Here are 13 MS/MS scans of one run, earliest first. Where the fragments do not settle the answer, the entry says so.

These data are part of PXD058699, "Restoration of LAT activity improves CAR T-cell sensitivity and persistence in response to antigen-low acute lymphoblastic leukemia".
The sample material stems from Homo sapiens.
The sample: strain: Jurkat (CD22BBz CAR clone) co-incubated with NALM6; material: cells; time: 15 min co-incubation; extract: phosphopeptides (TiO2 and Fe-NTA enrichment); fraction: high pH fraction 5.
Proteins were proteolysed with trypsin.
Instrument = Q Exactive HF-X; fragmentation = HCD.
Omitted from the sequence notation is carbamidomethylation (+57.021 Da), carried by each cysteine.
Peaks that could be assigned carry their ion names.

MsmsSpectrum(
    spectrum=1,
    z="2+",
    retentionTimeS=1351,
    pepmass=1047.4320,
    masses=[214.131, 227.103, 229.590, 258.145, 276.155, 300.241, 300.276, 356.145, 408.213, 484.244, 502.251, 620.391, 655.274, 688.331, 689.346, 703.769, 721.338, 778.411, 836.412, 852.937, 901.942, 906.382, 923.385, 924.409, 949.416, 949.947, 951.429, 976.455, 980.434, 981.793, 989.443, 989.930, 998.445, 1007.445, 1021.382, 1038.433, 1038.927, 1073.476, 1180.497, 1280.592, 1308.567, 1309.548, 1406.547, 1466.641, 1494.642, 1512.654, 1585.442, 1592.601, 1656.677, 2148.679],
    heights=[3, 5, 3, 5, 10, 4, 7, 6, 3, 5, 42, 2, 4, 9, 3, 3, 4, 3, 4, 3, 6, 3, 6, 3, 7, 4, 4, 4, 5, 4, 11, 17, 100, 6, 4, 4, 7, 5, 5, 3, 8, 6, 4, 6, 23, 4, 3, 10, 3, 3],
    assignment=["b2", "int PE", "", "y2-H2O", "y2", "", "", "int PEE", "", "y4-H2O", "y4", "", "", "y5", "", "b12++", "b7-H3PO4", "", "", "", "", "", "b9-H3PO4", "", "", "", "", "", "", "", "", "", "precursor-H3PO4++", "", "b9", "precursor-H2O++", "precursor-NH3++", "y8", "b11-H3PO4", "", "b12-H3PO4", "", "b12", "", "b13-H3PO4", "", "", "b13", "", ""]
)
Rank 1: RGHTAS[+79.9663]ESDEQQWPEEK
Confidence: weak
Other possibilities: RGHT[+79.9663]ASESDEQQWPEEK, very weak; RGHTASES[+79.9663]DEQQWPEEK, very weak

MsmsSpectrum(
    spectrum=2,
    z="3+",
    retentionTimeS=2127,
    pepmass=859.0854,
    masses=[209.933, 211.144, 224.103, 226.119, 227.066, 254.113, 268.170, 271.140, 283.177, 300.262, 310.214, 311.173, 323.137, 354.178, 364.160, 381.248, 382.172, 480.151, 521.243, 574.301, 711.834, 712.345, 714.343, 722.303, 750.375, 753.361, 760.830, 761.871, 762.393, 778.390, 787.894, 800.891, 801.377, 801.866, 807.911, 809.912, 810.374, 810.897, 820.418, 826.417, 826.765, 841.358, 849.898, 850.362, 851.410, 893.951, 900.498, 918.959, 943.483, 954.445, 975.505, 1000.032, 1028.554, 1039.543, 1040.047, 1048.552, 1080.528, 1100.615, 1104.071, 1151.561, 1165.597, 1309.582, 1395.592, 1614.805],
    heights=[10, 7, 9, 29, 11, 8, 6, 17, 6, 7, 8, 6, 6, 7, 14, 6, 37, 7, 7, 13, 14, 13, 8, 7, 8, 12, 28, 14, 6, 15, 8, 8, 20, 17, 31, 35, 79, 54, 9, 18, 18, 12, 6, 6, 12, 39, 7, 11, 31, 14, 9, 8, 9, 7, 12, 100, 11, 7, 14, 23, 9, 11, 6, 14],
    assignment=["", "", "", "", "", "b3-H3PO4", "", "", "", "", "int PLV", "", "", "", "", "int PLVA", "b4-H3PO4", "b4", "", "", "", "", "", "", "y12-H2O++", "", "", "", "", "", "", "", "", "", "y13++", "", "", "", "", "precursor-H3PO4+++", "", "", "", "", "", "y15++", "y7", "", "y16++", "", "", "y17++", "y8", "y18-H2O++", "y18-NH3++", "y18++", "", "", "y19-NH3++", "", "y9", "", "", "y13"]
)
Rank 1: S[+79.9663]SPQPLVATPSQHHQQQQQQIK
Confidence: weak
Other possibilities: SS[+79.9663]PQPLVATPSQHHQQQQQQIK, very weak

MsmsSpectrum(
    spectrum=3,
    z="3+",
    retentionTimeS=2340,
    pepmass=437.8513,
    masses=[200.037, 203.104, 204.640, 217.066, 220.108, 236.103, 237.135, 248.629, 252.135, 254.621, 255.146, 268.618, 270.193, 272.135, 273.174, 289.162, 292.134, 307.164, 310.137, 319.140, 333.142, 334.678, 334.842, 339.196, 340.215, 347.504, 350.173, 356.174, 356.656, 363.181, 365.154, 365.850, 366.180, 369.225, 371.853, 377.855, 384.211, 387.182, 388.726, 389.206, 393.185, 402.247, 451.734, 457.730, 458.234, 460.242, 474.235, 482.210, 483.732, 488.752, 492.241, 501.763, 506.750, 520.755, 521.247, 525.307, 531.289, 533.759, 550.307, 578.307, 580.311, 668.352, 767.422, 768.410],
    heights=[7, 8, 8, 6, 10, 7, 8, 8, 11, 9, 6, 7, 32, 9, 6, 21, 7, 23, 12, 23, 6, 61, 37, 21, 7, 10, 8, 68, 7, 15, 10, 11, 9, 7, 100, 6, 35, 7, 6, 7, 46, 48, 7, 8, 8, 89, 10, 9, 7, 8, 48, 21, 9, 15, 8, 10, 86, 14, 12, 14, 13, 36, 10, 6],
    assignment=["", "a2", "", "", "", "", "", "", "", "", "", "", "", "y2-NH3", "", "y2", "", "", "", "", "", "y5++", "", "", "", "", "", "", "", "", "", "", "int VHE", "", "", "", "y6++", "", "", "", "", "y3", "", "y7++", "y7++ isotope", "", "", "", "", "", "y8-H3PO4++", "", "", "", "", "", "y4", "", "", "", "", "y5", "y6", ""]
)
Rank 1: ETS[+79.9663]M[+15.9949]VHELNR
Confidence: strong
Other possibilities: nothing close
Theoretical neutral mass: 1310.5326 Da

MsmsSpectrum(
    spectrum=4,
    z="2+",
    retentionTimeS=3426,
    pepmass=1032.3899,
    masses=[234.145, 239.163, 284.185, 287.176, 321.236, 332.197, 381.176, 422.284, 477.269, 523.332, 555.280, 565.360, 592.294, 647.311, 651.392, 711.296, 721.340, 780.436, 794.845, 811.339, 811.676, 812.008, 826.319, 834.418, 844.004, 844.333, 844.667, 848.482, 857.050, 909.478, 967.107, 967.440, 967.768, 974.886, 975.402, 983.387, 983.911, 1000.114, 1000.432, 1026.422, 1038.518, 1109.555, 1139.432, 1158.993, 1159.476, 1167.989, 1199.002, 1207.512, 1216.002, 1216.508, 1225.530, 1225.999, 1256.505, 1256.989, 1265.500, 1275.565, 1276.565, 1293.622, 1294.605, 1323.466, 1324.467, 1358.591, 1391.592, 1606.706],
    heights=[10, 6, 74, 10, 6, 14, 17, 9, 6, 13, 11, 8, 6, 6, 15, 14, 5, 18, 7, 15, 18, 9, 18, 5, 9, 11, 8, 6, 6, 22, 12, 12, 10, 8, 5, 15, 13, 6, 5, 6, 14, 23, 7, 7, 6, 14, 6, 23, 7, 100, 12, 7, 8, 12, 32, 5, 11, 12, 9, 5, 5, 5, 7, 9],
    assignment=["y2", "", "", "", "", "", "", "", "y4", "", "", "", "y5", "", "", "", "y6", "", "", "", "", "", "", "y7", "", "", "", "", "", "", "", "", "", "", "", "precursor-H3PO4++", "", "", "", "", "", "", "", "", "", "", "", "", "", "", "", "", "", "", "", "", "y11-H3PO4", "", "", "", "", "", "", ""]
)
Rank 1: [-17.0265]-QSFDDNDS[+79.9663]EELEDKDSK
Confidence: moderate
Other possibilities: [-17.0265]-QS[+79.9663]FDDNDSEELEDKDSK, very weak

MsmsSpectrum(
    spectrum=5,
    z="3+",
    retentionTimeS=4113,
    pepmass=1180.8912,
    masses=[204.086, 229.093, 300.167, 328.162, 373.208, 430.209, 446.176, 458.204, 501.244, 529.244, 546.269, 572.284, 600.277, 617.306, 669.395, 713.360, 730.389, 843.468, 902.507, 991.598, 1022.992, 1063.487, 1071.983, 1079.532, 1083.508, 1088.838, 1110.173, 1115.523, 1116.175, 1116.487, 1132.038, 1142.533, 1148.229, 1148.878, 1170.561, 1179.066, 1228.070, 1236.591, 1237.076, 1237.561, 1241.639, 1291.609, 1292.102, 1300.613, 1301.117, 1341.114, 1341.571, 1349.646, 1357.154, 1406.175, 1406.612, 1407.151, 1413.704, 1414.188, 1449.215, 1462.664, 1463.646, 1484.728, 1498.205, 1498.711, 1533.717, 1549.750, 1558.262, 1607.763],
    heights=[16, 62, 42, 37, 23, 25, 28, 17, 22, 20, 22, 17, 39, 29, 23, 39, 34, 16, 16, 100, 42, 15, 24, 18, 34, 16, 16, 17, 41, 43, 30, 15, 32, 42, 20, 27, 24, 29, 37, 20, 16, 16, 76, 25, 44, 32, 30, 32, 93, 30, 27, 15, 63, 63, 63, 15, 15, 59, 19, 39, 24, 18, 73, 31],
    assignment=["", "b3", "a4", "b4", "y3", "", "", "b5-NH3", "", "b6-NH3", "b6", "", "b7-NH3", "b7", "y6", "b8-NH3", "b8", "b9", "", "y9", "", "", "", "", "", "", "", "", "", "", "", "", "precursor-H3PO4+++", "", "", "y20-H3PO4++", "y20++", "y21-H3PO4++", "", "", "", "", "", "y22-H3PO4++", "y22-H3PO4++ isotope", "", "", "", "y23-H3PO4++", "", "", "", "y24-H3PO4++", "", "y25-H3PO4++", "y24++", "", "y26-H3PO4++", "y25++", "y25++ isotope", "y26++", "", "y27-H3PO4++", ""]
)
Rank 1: GGNVFAALIQDQS[+79.9663]EEEEEEEKHPPKPAKPEK
Confidence: strong
Other possibilities: nothing close
Theoretical neutral mass: 3539.6457 Da

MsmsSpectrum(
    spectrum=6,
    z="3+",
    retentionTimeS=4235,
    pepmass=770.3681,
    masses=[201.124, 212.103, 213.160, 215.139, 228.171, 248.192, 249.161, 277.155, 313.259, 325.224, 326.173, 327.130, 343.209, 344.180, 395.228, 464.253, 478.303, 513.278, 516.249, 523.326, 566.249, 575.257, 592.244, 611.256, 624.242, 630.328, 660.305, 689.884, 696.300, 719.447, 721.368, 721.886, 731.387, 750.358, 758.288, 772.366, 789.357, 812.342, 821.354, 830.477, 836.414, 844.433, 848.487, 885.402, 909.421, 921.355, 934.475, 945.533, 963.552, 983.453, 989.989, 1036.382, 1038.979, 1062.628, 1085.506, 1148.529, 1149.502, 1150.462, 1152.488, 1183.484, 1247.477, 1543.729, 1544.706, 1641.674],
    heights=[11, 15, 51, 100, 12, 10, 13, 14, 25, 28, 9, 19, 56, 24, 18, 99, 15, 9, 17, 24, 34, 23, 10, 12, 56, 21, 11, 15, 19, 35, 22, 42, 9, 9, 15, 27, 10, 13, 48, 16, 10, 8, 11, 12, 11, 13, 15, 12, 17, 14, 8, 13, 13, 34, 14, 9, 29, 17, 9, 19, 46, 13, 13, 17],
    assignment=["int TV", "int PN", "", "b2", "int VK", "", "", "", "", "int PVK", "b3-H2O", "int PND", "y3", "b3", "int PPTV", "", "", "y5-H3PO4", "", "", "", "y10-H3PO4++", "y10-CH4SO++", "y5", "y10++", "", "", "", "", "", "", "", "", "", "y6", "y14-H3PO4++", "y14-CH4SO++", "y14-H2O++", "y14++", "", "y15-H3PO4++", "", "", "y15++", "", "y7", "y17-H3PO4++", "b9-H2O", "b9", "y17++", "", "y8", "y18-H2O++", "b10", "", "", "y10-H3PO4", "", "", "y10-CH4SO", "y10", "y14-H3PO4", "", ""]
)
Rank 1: TLEPVKPPTVPNDYM[+15.9949]TS[+79.9663]PAR
Confidence: strong
Other possibilities: TLEPVKPPTVPNDYM[+15.9949]T[+79.9663]SPAR, very weak
Theoretical neutral mass: 2308.0811 Da

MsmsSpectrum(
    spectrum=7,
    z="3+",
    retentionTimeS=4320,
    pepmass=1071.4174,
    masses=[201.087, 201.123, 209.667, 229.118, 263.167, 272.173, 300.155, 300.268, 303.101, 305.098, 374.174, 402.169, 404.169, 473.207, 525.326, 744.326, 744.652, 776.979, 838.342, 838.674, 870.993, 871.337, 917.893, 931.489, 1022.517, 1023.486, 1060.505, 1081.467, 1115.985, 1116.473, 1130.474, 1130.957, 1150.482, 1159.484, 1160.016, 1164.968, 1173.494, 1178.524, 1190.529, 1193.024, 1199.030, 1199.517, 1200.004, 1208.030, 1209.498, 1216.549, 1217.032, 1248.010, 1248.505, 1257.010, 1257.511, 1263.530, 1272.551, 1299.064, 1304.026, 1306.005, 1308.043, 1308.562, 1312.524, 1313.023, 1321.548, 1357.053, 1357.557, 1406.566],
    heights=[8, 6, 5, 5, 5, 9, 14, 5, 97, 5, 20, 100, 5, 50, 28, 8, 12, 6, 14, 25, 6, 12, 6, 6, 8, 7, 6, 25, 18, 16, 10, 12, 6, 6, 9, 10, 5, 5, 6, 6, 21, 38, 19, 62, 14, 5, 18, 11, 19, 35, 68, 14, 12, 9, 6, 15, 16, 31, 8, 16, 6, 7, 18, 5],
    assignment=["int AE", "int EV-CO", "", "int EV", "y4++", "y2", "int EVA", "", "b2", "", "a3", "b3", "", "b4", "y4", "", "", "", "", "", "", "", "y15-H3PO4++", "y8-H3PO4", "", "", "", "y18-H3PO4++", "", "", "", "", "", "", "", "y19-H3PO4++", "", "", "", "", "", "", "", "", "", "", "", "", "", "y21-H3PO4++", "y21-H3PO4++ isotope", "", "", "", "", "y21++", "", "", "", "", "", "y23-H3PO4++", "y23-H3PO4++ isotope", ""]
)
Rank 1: [+42.0106]-MEVAEPSS[+79.9663]PTEEEEEEEEHS[+79.9663]AEPRPR
Confidence: strong
Other possibilities: nothing close
Theoretical neutral mass: 3211.2214 Da

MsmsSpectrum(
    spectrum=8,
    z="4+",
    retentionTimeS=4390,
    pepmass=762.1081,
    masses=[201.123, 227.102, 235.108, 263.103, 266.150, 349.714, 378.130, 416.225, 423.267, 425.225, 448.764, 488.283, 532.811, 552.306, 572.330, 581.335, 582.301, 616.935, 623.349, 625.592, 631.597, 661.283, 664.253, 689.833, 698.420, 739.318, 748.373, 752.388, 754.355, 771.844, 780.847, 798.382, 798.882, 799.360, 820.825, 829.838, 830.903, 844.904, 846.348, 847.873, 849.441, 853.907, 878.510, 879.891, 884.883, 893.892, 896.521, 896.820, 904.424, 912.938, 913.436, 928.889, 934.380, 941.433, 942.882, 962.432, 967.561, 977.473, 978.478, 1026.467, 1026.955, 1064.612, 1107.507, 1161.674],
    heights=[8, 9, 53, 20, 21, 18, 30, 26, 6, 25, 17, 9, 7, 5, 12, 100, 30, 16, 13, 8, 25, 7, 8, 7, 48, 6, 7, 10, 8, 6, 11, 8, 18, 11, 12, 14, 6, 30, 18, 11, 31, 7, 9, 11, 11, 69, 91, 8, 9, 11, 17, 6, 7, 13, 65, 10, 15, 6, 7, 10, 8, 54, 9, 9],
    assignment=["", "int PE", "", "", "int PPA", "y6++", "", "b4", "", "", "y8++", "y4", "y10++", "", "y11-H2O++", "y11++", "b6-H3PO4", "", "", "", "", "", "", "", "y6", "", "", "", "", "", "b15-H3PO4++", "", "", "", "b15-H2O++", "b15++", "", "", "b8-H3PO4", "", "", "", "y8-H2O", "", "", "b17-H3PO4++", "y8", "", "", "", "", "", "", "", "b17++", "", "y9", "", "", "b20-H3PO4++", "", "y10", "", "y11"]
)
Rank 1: SATRPS[+79.9663]PS[+79.9663]PERSSTGPEPPAPTPLLAER
Confidence: moderate
Other possibilities: SATRPS[+79.9663]PSPERSS[+79.9663]TGPEPPAPTPLLAER, very weak; SATRPS[+79.9663]PSPERS[+79.9663]STGPEPPAPTPLLAER, very weak

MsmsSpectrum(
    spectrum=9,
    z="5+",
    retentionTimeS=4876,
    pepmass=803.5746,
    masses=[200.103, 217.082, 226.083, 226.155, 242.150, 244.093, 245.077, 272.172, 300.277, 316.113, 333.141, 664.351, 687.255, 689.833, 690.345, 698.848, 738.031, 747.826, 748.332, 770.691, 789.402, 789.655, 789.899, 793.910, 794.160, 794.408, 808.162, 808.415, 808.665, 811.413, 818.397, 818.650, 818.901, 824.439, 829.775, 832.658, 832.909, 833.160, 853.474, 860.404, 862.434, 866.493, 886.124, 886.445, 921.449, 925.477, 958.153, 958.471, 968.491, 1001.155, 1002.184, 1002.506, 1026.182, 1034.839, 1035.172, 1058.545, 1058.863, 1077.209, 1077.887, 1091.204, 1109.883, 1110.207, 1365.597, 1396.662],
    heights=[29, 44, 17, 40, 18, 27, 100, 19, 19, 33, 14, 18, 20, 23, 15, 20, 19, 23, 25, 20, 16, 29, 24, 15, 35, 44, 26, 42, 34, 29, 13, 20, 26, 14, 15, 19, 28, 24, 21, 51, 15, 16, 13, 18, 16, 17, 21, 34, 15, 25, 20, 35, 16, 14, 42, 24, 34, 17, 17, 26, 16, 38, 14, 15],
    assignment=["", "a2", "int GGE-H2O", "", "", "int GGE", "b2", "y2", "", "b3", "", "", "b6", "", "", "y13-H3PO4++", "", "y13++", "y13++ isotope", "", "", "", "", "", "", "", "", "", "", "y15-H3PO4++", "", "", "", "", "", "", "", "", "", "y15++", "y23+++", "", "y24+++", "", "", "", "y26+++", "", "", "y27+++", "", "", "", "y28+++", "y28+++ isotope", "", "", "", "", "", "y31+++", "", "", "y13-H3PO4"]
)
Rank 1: DEAQNEGPATESEAPLKEDGLLPKPLS[+79.9663]SGGEEEEKPR
Confidence: weak
Other possibilities: DEAQNEGPATESEAPLKEDGLLPKPLSS[+79.9663]GGEEEEKPR, weak

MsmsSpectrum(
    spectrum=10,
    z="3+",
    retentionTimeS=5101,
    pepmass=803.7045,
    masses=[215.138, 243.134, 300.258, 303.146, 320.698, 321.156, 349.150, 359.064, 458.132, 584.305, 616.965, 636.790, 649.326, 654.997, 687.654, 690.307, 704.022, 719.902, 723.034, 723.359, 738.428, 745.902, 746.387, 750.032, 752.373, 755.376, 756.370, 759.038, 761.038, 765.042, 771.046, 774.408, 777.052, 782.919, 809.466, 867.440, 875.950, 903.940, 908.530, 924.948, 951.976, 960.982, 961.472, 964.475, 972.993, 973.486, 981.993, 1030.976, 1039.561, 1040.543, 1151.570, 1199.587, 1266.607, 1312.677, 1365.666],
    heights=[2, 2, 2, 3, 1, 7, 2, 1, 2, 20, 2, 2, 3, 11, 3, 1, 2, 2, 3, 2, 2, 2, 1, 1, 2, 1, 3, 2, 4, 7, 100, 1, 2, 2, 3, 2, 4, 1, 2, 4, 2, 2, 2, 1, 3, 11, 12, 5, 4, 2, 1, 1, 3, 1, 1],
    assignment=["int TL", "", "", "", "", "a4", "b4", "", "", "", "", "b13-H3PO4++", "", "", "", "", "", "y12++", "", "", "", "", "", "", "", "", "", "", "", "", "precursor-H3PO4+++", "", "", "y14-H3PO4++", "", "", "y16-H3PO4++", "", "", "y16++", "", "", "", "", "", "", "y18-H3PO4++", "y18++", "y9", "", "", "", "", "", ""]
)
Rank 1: GSGFPDGEGS[+79.9663]SRRPTLTTFFGR
Confidence: weak
Other possibilities: nothing close

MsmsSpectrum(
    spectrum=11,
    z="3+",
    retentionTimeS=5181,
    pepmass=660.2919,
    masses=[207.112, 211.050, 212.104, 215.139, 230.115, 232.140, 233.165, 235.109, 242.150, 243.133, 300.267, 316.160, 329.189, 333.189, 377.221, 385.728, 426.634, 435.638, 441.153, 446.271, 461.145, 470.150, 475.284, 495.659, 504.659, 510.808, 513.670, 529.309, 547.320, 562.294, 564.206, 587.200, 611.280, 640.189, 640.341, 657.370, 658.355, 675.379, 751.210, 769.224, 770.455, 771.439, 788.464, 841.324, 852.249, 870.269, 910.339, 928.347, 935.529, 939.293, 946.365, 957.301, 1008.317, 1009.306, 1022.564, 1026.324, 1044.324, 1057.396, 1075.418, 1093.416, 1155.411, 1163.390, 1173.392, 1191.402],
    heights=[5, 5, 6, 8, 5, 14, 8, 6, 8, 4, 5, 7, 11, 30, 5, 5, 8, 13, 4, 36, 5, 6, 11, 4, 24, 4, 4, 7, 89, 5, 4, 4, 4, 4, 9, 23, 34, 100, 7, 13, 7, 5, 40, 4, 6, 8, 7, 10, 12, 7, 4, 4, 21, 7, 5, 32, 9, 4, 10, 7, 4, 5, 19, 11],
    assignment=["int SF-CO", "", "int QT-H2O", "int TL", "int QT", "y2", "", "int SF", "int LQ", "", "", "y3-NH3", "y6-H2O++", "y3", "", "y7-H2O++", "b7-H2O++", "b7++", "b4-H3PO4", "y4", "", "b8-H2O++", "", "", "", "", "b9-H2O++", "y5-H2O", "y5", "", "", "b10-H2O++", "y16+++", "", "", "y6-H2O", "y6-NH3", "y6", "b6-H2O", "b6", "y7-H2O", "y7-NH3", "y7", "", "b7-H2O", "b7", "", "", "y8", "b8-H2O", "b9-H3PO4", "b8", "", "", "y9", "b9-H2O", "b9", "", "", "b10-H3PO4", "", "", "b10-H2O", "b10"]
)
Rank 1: M[+15.9949]SS[+79.9663]HTETSSFLQTLTGR
Confidence: weak
Other possibilities: M[+15.9949]S[+79.9663]SHTETSSFLQTLTGR, weak; M[+15.9949]SSHT[+79.9663]ETSSFLQTLTGR, very weak

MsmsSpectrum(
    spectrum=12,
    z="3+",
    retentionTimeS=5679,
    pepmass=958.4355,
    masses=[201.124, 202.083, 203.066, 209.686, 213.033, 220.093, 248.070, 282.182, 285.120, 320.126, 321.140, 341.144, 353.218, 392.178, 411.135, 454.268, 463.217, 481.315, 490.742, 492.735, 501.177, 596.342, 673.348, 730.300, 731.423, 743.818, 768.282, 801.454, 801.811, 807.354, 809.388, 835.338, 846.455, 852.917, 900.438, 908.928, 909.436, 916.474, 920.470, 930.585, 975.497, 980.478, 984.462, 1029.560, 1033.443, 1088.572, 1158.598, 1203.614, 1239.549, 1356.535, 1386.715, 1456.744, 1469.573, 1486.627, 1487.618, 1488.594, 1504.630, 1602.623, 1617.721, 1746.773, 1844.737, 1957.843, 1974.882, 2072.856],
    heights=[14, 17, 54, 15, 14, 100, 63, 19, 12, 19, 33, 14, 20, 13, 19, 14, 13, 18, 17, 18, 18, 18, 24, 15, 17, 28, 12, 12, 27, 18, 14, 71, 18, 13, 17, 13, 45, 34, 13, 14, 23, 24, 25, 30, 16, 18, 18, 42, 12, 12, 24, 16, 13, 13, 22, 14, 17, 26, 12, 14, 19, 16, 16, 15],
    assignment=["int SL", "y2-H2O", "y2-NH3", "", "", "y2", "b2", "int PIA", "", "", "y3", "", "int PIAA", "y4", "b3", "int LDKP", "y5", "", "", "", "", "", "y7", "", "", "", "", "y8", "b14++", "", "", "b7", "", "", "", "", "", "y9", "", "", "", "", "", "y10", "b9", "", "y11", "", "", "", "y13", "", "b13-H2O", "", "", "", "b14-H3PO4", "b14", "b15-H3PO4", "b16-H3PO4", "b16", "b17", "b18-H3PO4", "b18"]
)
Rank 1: SCYSSLHPTS[+79.9663]SSIDLELDKPIAATSN
Confidence: weak
Other possibilities: SCYSSLHPTSS[+79.9663]SIDLELDKPIAATSN, weak; SCYSSLHPTSSS[+79.9663]IDLELDKPIAATSN, very weak

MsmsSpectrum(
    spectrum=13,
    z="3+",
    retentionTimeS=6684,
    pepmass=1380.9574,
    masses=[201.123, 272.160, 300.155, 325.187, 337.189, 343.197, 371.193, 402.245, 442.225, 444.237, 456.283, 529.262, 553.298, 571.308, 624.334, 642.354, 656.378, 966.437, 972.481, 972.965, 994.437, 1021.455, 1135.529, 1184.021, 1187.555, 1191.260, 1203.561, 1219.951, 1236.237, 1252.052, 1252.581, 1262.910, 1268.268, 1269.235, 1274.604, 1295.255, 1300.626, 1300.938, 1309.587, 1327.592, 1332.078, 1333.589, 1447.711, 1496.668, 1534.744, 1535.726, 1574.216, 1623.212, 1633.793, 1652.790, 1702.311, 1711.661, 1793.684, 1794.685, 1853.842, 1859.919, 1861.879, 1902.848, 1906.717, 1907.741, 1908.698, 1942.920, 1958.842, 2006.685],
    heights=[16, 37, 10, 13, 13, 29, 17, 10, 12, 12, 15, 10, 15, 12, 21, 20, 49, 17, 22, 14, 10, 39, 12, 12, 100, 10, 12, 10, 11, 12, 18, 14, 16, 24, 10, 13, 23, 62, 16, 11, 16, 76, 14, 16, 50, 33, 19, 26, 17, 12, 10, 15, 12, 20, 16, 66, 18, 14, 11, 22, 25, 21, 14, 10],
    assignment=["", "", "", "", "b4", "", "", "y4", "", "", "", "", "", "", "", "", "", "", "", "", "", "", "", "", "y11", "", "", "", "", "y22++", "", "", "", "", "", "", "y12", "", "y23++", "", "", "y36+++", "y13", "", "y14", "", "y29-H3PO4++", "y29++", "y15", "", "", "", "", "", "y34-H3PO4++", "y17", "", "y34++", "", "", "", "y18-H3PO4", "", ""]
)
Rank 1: AAPPPPALT[+79.9663]PDSQTVDSSCKT[+79.9663]PEVSFLPEEATEEAGVR
Confidence: weak
Other possibilities: AAPPPPALT[+79.9663]PDSQTVDSS[+79.9663]CKTPEVSFLPEEATEEAGVR, very weak; AAPPPPALT[+79.9663]PDSQTVDS[+79.9663]SCKTPEVSFLPEEATEEAGVR, very weak